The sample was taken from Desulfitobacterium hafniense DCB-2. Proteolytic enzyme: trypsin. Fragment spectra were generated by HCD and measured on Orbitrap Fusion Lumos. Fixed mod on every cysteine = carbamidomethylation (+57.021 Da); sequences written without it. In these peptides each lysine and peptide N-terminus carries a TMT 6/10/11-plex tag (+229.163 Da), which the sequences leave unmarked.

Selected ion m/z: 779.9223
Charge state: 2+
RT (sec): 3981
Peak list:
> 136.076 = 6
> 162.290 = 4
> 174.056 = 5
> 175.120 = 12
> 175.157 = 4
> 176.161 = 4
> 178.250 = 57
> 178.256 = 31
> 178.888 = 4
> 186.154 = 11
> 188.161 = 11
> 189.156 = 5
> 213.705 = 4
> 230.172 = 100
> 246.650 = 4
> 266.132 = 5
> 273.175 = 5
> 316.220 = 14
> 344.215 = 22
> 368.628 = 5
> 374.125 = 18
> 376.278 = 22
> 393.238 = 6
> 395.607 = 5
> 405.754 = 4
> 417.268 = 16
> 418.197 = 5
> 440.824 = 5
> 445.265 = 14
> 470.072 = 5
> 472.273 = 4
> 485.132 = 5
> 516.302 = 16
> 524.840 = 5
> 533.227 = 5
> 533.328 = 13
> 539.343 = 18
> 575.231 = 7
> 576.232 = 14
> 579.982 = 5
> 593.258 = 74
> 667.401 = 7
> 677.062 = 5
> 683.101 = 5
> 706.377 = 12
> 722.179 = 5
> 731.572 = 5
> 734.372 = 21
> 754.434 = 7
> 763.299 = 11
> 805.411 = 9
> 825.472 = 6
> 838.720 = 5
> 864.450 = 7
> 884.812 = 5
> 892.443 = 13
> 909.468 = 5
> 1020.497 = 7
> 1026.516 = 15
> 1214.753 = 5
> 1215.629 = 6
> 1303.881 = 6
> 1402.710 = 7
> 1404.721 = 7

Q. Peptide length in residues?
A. Number of residues: 9.

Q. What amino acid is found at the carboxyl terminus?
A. Residue: lysine (K).

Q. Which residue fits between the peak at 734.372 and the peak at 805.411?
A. Here the gap is 71.039, a match for alanine (A) with its residue mass of 71.037.

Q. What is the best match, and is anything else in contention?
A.
1. NTAW(+31.99)ASQYK	very likely, 90%

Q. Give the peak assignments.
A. {"y1 +K": 376.28, "y2 +Y": 539.34, "y3 +Q": 667.40, "y4 +S": 754.43, "y5 +A": 825.47, "y8 +TAW(+31.99)": 1215.63, "b1 +N": 344.22, "b2 +T": 445.27, "b3 +A": 516.30, "b4 +W(+31.99)": 734.37, "b5 +A": 805.41, "b6 +S": 892.44, "b7 +Q": 1020.50, "y6-NH3": 1026.52, "a1": 316.22, "a2": 417.27, "a4": 706.38, "a6": 864.45, "Imm-Y": 136.08, "whole tag": 230.17}

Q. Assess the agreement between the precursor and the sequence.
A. The calculated value is m/z 779.9169, and the resulting error is +6.9 ppm.

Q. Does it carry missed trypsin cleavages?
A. No site was missed.

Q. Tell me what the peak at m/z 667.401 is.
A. Identity of m/z 667.401: y3 - the last 3 residues (QYK), charge 1+.